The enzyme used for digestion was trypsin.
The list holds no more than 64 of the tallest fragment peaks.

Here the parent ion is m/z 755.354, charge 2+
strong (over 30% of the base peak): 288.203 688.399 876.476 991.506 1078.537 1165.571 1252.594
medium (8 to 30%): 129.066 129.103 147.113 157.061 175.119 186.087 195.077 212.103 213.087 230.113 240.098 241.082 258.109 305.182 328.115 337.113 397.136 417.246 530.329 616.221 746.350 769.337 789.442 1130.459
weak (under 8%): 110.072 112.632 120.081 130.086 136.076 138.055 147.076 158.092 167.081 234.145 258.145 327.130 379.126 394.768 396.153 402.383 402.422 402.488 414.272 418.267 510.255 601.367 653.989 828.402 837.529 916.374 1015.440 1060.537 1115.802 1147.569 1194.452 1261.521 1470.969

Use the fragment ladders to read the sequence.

The precursor m/z of 755.354 at charge 2+ translates to a neutral mass of 1508.693 Da.

y ladder, read from the C-terminal end, beginning with water plus a proton (19.018):
y1 175.119: +156.101 = R
y2 288.203: +113.084 = L/I
y3 417.246: +129.043 = E
y4 530.329: +113.083 = L/I
y5 601.367: +71.038 = A
y6 688.399: +87.032 = S
y7 789.442: +101.043 = T
y8 876.476: +87.034 = S
y9 991.506: +115.030 = D
y10 1078.537: +87.031 = S
y11 1165.571: +87.034 = S
y12 1252.594: +87.023 = S
The whole peptide (MH+) lies 257.11 above the last y ion, matching maybe A + W, or E + Q; order not shown

Sequence with mass gaps: [257.11]SSSDSTSALELR. Mass does not tell L from I, so L stands for either.

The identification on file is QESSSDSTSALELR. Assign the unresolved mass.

QE weighs 257.101, for the gap of 257.11.
Calculated mass 1508.695 Da; observed 1508.693 Da.

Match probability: 0.99
Explained peaks: 158.092: y1-NH3, 175.119: y1, 230.113: a2, 240.098: b2-H2O, 241.082: b2-NH3, 258.109: b2, 288.203: y2, 327.130: b3-H2O, 328.115: b3-NH3, 417.246: y3, 530.329: y4, 601.367: y5, 616.221: b6-H2O, 688.399: y6, 746.350: p-H2O(2+), 789.442: y7, 876.476: y8, 991.506: y9, 1078.537: y10, 1147.569: y11-H2O, 1165.571: y11, 1252.594: y12